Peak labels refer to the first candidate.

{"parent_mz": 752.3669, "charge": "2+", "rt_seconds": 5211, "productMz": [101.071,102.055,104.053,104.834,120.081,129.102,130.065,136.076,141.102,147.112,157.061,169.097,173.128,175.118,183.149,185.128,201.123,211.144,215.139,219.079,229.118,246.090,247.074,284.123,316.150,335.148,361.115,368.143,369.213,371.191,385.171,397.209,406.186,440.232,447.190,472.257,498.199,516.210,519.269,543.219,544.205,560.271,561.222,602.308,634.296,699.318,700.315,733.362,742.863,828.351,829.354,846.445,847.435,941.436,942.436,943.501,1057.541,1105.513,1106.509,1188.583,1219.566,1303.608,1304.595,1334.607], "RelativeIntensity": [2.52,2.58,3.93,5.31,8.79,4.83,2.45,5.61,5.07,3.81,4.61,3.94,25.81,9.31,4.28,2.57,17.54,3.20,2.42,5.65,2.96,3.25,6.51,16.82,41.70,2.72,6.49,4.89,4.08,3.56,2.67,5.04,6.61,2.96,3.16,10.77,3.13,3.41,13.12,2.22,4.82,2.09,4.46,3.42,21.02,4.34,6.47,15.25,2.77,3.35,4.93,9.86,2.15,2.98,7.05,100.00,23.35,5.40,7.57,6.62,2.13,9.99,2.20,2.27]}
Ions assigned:
175.12	y1 +R
335.15	y2 +C(cam)
406.19	y3 +A
519.27	y4 +L
634.30	y5 +D
733.36	y6 +V
846.45	y7 +L
943.50	y8 +P
472.26	y8++
1057.54	y9 +N
1188.58	y10 +M
1303.61	y11 +D
201.12	b2 +SL
316.15	b3 +D
447.19	b4 +M
543.22	b5-H2O
544.21	b5-NH3
173.13	a2
183.15	int PL-CO
185.13	int LA
211.14	int PL
219.08	int DM-CO
229.12	int LD
246.09	int MN
247.07	int DM
361.12	int DMN
104.05	imm M
Peptide: SLDMNPLVDLAC(cam)R (99%)
Formula: C62H106N18O21S2
Calculated monoisotopic mass: 1502.7221 Da
Mass error: -1.9 ppm
Matched intensity: 69%
Measured neutral mass: 1502.719 Da

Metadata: The sample material stems from Marchantia polymorpha. Conditions of this sample: run type: fraction series; material: thallus with rhizoids; pooled conditions: Tak-1, Tak-2, Mpfer-1, Mpmri-1; extract: strong cation exchange fractionation; fraction: SCX fraction 7. Proteolysis: trypsin. The mass spectrometer used was Q Exactive Plus, with HCD as the fragmentation method.